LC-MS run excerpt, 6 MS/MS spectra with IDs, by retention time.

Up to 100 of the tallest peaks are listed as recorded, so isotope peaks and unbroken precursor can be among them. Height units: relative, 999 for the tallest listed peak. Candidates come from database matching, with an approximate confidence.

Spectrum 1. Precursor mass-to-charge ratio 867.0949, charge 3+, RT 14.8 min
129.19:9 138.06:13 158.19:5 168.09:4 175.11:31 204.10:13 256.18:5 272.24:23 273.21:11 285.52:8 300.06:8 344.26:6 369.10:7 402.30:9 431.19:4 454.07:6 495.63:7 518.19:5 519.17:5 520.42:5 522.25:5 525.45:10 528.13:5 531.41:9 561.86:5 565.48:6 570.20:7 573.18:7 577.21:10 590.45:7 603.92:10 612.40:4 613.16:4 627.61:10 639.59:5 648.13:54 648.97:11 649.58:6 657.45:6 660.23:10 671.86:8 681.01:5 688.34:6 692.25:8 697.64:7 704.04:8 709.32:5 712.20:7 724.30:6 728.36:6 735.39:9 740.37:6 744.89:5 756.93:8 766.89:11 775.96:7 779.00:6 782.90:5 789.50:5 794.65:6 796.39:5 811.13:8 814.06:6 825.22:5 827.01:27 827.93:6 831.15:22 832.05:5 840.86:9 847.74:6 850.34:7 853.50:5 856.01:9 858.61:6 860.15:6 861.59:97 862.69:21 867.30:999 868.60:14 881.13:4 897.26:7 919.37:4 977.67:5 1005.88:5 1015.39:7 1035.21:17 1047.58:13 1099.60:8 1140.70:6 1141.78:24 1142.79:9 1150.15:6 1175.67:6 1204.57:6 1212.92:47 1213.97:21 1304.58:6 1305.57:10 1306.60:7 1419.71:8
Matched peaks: 175.11 [y1], 402.30 [y3], 531.41 [y4], 660.23 [y5], 789.50 [y6], 1047.58 [y8], 1175.67 [y9], 1304.58 [y10], 1419.71 [y11], 1141.78 [y20++], 570.20 [b4], 285.52 [b4++], 724.30 [b6], 590.45 [b11++], 648.13 [b12++], 840.86 [b15++], 1212.92 [b21++], 300.06 [b2-NH3]
Best match: C[Carbamidomethyl]RPRPGVLGGEDEKEEEEEVKR isolated at M+1 (confidence 0.99)
Theoretical neutral mass: 2597.2504 Da
Backbone bonds with an ion: 13 of 21
Residues whose order the peaks leave open: C1-R2, P3-R4, P5-G6, V7-E11, V20-K21

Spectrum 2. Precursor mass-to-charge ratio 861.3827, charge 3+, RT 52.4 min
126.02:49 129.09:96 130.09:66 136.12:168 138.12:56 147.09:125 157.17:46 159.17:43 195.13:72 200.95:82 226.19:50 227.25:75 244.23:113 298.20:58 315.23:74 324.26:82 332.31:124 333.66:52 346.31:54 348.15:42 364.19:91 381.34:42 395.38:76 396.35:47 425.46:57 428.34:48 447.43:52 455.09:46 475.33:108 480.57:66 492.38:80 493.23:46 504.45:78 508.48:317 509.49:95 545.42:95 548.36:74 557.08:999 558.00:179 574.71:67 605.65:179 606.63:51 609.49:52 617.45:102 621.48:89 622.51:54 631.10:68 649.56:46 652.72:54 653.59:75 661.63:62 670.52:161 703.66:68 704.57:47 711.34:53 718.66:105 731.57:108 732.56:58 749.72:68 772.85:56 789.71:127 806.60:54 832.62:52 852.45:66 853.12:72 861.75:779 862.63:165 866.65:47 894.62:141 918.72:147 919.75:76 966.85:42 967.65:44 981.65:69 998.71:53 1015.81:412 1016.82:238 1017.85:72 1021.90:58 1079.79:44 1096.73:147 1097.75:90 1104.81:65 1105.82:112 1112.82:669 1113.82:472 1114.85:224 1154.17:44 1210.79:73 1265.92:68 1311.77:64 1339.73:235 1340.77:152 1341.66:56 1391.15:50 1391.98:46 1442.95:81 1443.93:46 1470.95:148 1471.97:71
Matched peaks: 492.38 [y4], 605.65 [y5], 718.66 [y6], 789.71 [y7], 918.72 [y8], 1015.81 [y9], 508.48 [y9++], 1112.82 [y10], 557.08 [y10++], 545.42 [b5], 731.57 [b6], 894.62 [b7], 981.65 [b8], 1096.73 [b9], 1210.79 [b10], 1339.73 [b11], 670.52 [b11++], 998.71 [y9-NH3], 866.65 [a7], 606.63 [y5 isotope], 732.56 [b6 isotope], 919.75 [y8 isotope], 1016.82 [y9 isotope], 1097.75 [b9 isotope], 1113.82 [y10 isotope], 1340.77 [b11 isotope]
Best match: SADRDWYSDNEMPPEALIQGC[Carbamidomethyl]K (confidence 0.99)
Theoretical neutral mass: 2581.1213 Da
Backbone bonds with an ion: 14 of 21
Residues whose order the peaks leave open: S1-D5, Q19-K22

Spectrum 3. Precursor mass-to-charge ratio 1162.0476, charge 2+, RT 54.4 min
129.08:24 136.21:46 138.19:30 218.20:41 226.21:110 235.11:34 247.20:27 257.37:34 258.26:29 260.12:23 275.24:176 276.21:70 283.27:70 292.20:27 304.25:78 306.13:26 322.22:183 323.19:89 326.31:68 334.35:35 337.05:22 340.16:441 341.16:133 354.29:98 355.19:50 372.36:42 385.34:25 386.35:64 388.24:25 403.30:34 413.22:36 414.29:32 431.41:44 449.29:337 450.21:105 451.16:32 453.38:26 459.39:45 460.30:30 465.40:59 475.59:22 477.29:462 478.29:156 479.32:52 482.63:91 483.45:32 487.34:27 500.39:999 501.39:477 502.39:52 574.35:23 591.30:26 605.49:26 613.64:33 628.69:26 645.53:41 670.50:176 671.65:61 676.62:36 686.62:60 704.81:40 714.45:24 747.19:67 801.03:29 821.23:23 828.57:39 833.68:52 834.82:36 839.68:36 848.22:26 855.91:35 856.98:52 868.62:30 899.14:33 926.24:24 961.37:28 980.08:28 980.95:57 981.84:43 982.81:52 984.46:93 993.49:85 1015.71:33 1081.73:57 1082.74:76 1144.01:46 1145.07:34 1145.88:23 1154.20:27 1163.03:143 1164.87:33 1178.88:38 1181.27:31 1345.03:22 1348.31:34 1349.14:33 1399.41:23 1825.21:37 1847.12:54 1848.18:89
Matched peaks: 218.20 [y2], 275.24 [y3], 403.30 [y4], 500.39 [y5], 670.50 [y7], 833.68 [y8], 1847.12 [y17], 340.16 [b3], 477.29 [b4], 574.35 [b5], 385.34 [y4-H2O], 386.35 [y4-NH3], 322.22 [b3-H2O], 459.39 [b4-H2O], 714.45 [b7-H2O], 449.29 [a4], 136.21 [Imm-Y], 478.29 [b4 isotope], 671.65 [y7 isotope], 834.82 [y8 isotope]
Best match: DSHHPASSFN[Deamidated]VYFYGIPQGAK (confidence 0.90)
Theoretical neutral mass: 2322.0705 Da
Backbone bonds with an ion: 9 of 20
Residues whose order the peaks leave open: D1-H3, A6-F13, G15-I16, A20-K21

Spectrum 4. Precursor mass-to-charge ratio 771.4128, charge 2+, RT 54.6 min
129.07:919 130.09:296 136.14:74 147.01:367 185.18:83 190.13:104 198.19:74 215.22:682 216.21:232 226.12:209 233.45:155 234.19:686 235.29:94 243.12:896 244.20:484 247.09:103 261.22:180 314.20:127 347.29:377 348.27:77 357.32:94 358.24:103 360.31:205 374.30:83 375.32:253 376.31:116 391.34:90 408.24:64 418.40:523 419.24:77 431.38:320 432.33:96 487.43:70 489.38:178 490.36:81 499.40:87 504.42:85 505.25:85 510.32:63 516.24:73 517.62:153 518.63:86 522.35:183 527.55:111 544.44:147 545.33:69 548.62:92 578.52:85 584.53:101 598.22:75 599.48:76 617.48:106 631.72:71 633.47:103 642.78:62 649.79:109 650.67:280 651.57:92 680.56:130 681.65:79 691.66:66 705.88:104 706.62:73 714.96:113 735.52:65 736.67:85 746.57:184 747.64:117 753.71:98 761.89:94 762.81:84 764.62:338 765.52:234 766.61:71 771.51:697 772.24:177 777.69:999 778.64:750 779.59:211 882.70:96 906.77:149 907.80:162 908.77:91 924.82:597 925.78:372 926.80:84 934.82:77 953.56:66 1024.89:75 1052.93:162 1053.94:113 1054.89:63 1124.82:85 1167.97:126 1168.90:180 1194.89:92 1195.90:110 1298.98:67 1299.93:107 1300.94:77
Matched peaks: 147.01 [y1], 234.19 [y2], 347.29 [y3], 418.40 [y4], 517.62 [y5], 680.56 [y6], 777.69 [y7], 924.82 [y8], 1052.93 [y9], 1167.97 [y10], 584.53 [y10++], 243.12 [b2], 374.30 [b3], 489.38 [b4], 617.48 [b5], 764.62 [b6], 431.38 [b7++], 129.07 [y1-H2O], 499.40 [y5-H2O], 599.48 [b5-H2O], 746.57 [b6-H2O], 215.22 [a2], 761.89 [precursor-H2O++], 136.14 [Imm-Y], 419.24 [y4 isotope], 925.78 [y8 isotope], 1053.94 [y9 isotope]
Best match: LEMDKFPYVALSK isolated at M+1 (confidence 0.99)
Theoretical neutral mass: 1539.8007 Da
Backbone bonds with an ion: 11 of 12
Residues whose order the peaks leave open: L1-E2

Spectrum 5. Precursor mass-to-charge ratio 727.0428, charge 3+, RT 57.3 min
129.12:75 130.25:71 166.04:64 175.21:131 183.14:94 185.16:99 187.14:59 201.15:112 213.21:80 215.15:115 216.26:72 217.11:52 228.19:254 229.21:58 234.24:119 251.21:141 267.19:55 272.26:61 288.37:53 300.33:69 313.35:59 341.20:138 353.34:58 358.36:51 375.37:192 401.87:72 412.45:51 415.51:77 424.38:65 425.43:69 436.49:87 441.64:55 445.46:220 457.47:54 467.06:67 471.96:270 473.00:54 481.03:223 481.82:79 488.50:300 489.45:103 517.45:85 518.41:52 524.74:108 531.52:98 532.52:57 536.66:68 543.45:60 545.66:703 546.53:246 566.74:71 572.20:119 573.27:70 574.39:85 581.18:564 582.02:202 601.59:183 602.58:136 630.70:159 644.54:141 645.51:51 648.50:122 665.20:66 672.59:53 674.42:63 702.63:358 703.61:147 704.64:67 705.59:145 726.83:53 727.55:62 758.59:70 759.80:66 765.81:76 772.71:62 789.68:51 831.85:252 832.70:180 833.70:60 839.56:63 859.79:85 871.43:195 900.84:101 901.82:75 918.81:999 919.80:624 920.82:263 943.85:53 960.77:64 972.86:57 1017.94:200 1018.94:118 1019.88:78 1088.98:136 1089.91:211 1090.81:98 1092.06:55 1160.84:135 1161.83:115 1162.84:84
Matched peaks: 175.21 [y1], 288.37 [y2], 375.37 [y3], 488.50 [y4], 601.59 [y5], 702.63 [y6], 831.85 [y7], 918.81 [y8], 1017.94 [y9], 1088.98 [y10], 765.81 [y15++], 251.21 [b2], 517.45 [b4], 648.50 [b5], 705.59 [b6], 445.46 [b8++], 960.77 [b9], 481.03 [b9++], 1160.84 [b11], 581.18 [b11++], 630.70 [b12++], 572.20 [b11-H2O++], 489.45 [y4 isotope], 703.61 [y6 isotope], 919.80 [y8 isotope], 1018.94 [y9 isotope], 1161.83 [b11 isotope]
Best match: IHEHMGPSAEAVSETLLSLR isolated at M+2 (confidence 0.99)
Theoretical neutral mass: 2176.0947 Da
Backbone bonds with an ion: 16 of 19
Residues whose order the peaks leave open: I1-H2, E3-H4, P7-S8

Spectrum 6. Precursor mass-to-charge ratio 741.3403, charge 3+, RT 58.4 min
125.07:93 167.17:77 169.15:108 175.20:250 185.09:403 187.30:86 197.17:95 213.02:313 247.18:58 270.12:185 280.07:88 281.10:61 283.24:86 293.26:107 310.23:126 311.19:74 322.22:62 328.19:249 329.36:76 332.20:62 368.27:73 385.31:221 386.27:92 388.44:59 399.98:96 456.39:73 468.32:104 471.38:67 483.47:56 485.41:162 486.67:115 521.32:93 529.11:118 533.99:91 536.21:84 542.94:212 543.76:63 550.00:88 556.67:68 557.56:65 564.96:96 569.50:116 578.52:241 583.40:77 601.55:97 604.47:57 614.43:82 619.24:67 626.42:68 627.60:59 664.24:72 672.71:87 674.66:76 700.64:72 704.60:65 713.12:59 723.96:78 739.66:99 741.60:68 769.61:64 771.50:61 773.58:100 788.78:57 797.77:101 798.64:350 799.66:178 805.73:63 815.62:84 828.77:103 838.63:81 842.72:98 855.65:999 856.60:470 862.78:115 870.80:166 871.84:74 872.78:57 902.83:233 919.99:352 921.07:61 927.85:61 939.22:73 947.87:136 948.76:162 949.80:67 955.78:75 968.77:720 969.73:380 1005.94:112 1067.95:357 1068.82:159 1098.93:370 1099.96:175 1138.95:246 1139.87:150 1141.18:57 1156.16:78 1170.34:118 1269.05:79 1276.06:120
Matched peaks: 175.20 [y1], 322.22 [y2], 485.41 [y3], 614.43 [y4], 798.64 [y6], 399.98 [y6++], 855.65 [y7], 968.77 [y8], 1067.95 [y9], 1138.95 [y10], 797.77 [y14++], 1005.94 [y18++], 213.02 [b2], 328.19 [b3], 385.31 [b4], 542.94 [b10++], 578.52 [b11++], 713.12 [b14++], 468.32 [y3-NH3], 838.63 [y7-NH3], 310.23 [b3-H2O], 368.27 [b4-NH3], 533.99 [b10-H2O++], 185.09 [a2], 799.66 [y6 isotope], 856.60 [y7 isotope], 969.73 [y8 isotope], 1068.82 [y9 isotope], 1139.87 [y10 isotope]
Best match: DPN[Deamidated]GPFSAC[Carbamidomethyl]HAVLGPSEYFR (confidence 0.98)
Theoretical neutral mass: 2220.9899 Da
Backbone bonds with an ion: 13 of 19
Residues whose order the peaks leave open: D1-P2, P5-F6, S7-H10, P15-S16

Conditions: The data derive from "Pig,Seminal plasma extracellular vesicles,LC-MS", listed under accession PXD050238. organism=Sus scrofa domesticus. Digest: trypsin. Measured on Orbitrap Fusion (HCD). Fragment m/z values are accurate only to about 0.5.